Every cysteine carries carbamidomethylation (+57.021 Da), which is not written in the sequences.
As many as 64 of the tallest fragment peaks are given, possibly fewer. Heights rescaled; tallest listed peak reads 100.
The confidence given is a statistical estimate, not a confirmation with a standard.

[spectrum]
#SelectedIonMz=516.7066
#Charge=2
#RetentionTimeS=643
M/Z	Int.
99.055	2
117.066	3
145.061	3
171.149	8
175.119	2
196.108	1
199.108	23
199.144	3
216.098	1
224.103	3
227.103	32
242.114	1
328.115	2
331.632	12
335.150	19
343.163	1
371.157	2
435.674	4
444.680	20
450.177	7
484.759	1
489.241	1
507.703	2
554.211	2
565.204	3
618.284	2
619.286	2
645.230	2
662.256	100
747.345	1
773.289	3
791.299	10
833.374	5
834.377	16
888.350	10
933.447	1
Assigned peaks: 117.066 is a2, 145.061 is b2, 175.119 is y1, 199.108 is int PE-CO, 224.103 is b3-H2O, 227.103 is int PE, 242.114 is b3, 328.115 is int PDD, 331.632 is y5++, 335.150 is y2, 343.163 is a4, 371.157 is b4, 435.674 is y7-H2O++, 444.680 is y7++, 450.177 is y3, 507.703 is precursor-H2O++, 554.211 is int PEPDD, 565.204 is y4, 645.230 is y5-NH3, 662.256 is y5, 773.289 is y6-H2O, 791.299 is y6, 888.350 is y7
Proposed sequence: GSPEPDDCR
Probability: 99%
Calculated mass: 1031.3978 Da
Error: +0.8 ppm
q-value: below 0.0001
Protein match: Rhoptry protein ROP13 (ROP13, A0A125YIL1)
Residues: 161-169
Neutral mass: 1031.399 Da
Order not fixed by the main ion series: G1-S2

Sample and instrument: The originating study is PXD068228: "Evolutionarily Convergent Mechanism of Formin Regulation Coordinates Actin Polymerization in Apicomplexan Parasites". The sample was sourced from Toxoplasma gondii ME49. Sample details: strain: ME49; extract: in-gel tryptic digest. Proteolysis: trypsin. Instrument | Orbitrap Eclipse.